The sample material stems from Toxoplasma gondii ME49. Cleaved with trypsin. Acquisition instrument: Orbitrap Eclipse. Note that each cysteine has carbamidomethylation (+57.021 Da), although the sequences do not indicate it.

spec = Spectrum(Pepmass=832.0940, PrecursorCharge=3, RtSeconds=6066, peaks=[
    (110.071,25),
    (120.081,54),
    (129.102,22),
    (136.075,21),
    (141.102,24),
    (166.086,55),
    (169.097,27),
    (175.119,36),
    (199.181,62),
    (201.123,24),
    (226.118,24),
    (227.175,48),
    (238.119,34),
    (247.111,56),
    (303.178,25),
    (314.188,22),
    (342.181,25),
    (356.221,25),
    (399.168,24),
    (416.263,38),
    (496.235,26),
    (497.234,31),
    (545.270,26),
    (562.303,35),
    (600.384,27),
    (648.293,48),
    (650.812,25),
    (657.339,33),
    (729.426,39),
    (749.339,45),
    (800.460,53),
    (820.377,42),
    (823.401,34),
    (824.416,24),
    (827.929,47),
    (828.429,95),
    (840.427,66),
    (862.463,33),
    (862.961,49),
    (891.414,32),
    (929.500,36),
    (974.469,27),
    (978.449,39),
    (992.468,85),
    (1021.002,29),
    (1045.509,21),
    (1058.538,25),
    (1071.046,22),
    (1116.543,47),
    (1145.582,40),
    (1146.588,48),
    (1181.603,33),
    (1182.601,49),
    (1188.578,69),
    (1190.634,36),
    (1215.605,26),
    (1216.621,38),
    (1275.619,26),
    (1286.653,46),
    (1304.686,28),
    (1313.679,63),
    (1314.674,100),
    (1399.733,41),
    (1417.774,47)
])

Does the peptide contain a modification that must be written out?
None to report.

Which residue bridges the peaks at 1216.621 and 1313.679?
Gap of 97.058 observed, consistent with residue mass 97.053 for proline (P).

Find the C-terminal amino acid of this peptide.
Arginine [R].

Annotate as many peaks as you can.
y1 175.119, y2 303.178, y3 416.263, y5 600.384, y6 729.426, y7 800.460, y8 929.500, y10 1145.582, y11 1216.621, y12 1313.679, y12^2 657.339, y15^2 827.929, b8 840.427, b11 1181.603, b6-18 562.303, b8-17 823.401, int. PPF 342.181, imm(F) 120.081, imm(Y) 136.075, y10 13C 1146.588, b11 13C 1182.601, y12 13C 1314.674

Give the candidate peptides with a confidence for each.
NPPALSPYPPFPASEEAEAILQR (confidence 0.99)

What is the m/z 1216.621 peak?
What appears at m/z 1216.621 is y11, namely the last 11 residues (ASEEAEAILQR), charge 1+.

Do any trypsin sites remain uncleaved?
Count: 0.

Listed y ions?
y1, y2, y3, y5, y6, y7, y8, y10, y11, y12 and y15.

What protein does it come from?
Filamin/ABP280 repeat-containing protein (TGME49_285990, S8GR55), residues 770 to 792.